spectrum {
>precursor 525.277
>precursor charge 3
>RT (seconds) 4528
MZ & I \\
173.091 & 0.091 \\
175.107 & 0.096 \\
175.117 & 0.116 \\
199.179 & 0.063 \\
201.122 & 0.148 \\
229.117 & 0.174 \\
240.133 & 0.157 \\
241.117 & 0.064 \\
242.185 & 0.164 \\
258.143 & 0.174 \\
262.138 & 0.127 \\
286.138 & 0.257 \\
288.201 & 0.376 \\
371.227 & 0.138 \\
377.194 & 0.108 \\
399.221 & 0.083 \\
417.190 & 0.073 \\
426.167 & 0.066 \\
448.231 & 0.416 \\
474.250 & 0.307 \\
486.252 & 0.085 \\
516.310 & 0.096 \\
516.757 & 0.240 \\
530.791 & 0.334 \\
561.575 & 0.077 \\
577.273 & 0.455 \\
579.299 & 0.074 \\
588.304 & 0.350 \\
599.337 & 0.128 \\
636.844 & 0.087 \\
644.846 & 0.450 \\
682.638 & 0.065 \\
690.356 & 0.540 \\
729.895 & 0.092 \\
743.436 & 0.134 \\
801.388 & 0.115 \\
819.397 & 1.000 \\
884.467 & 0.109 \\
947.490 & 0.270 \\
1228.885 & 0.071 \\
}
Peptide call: N[Deamidated]GIIDLKELEAAMR
Estimated confidence: secure
Backbone bonds with an ion: 11 of 13; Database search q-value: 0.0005; Precursor neutral mass: 1572.809 Da
Ion assignments: 175.117 y1, 201.122 int ID-CO, 229.117 int ID, 242.185 int LK, 258.143 a3, 286.138 b3, 371.227 a4, 377.194 y3, 399.221 b4, 448.231 y4, 474.250 y8(2+), 486.252 int DLKE, 530.791 y9(2+), 577.273 y5, 579.299 y10-H2O(2+), 588.304 y10(2+), 644.846 y11(2+), 690.356 y6, 729.895 y13(2+), 801.388 y7-H2O, 819.397 y7, 884.467 b8, 947.490 y8

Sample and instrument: Protein digestion was performed with trypsin. Note that the data were acquired on Orbitrap Fusion Lumos with HCD fragmentation.